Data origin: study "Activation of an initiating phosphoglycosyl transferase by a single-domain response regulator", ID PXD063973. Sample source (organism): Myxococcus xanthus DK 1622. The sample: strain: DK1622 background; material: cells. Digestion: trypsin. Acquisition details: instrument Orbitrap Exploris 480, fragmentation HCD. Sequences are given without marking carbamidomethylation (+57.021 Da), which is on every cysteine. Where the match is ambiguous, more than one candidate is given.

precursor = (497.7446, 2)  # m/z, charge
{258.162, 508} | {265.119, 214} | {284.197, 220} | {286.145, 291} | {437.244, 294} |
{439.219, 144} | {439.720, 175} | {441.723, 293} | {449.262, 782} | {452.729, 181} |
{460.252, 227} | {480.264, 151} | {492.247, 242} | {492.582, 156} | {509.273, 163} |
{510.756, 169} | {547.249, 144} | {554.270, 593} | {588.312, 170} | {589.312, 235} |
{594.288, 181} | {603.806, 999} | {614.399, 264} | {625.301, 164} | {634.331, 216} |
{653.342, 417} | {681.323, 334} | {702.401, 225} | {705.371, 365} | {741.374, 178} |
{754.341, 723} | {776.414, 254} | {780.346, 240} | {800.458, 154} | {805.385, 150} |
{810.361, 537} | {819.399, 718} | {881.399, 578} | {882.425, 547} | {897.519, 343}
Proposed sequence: M[Oxidation]AAAGGITMR - probable, 90%
Error: +1.1 ppm
Precursor neutral mass: 993.475 Da
Assignments: y6 634.331, y7 705.371, y8 776.414